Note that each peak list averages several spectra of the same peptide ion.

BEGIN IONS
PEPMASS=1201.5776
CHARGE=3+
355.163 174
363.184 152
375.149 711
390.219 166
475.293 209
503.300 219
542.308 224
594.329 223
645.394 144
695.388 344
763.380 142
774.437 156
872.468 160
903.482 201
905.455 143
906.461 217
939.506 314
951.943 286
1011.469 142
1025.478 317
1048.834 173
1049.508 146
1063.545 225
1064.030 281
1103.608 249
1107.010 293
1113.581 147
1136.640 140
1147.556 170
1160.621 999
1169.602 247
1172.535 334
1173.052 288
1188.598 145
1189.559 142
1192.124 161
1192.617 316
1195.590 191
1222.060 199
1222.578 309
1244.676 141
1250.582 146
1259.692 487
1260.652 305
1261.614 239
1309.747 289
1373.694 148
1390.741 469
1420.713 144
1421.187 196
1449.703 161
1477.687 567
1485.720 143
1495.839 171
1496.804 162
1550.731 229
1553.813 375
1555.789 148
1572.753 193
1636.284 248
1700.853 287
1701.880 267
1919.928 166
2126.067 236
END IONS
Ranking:
* GFKGIMEGEYDHLPEQAFYMVGSIEEAVEKAK | highly likely, 90%
Molecular formula: C162H244N38O51S2
Calculated monoisotopic mass: 3601.7109 Da
Matched intensity: 58%
Cleavages seen: 15 of 31
Protein match: ATP synthase subunit beta (atpD, P0ABB4)
Taxon: Escherichia coli
Stretches of unproven order: G1-G4, M6-E7, G8-D11, H12-L13, P14-A17, S23-I24, A27-V28, E29-K32
What each peak is: 475.293 is y4 | 645.394 is y6 | 774.437 is y7 | 903.482 is y8 | 1103.608 is y10 | 1160.621 is y11 | 1259.692 is y12 | 1390.741 is y13 | 1553.813 is y14 | 1700.853 is y15 | 2126.067 is y19 | 1063.545 is y19++ | 1188.598 is y21++ | 1420.713 is y25++ | 1550.731 is y27++ | 390.219 is b4 | 503.300 is b5 | 763.380 is b7 | 1477.687 is b13 | 951.943 is b17++ | 1025.478 is b18++ | 1107.010 is b19++ | 1172.535 is b20++ | 1222.060 is b21++ | 1250.582 is b22++ | 1373.694 is y13-NH3 | 1449.703 is a13 | 1195.590 is prec-H2O+++ | 355.163 is int PEQ | 1064.030 is y19++ iso1 | 1173.052 is b20++ iso1 | 1222.578 is b21++ iso1 | 1701.880 is y15 iso1

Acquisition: Organism: Escherichia coli. The fragmentation method was HCD.